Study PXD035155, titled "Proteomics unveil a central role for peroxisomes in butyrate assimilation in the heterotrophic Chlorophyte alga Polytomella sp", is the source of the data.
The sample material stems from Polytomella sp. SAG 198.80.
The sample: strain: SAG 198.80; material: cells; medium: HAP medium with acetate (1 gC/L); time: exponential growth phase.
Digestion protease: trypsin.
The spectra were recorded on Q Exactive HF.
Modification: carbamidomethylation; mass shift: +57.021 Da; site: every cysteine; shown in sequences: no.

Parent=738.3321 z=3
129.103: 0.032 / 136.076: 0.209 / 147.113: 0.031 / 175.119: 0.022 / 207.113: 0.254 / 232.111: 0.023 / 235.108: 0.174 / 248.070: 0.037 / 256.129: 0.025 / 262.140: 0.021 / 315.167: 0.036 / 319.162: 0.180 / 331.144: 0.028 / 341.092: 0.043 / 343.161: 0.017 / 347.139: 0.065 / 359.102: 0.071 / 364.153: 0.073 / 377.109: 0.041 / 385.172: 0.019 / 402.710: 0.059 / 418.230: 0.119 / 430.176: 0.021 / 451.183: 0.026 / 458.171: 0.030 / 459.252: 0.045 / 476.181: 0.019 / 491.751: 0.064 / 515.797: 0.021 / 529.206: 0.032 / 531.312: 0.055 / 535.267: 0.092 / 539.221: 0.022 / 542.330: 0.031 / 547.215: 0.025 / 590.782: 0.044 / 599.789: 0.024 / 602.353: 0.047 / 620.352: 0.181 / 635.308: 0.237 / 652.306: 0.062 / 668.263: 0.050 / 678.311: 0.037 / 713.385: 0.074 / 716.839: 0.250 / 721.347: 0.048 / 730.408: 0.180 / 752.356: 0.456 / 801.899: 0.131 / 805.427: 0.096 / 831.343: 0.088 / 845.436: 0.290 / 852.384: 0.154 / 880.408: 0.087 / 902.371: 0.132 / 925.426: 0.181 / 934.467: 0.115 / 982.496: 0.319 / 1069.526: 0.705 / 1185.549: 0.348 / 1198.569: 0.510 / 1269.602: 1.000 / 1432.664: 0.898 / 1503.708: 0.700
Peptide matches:
#1 YAESCVAYAESHDQALVGDK (very strong)
Elemental formula: C94H141N25O35S
Precursor mass error: +0.1 ppm
Explained intensity: 79%
Bond coverage: 18 of 19
Measured neutral mass: 2211.974 Da
Explained peaks: y1-H2O at 129.103 | immonium Y at 136.076 | y1 at 147.113 | a2 at 207.113 | b2 at 235.108 | SC internal at 248.070 | y2 at 262.140 | y3 at 319.162 | CVA internal at 331.144 | SCV internal at 347.139 | b3 at 364.153 | y4 at 418.230 | b4 at 451.183 | ESCV internal at 476.181 | y9 2+ at 491.751 | y5 at 531.312 | y10 2+ at 535.267 | y11-H2O 2+ at 590.782 | y11 2+ at 599.789 | y6 at 602.353 | y12 2+ at 635.308 | y7-NH3 at 713.385 | y13 2+ at 716.839 | y7 at 730.408 | y14 2+ at 752.356 | y15 2+ at 801.899 | y8 at 845.436 | y17 2+ at 925.426 | y9 at 982.496 | y10 at 1069.526 | y11 at 1198.569 | y12 at 1269.602 | y13 at 1432.664 | y14 at 1503.708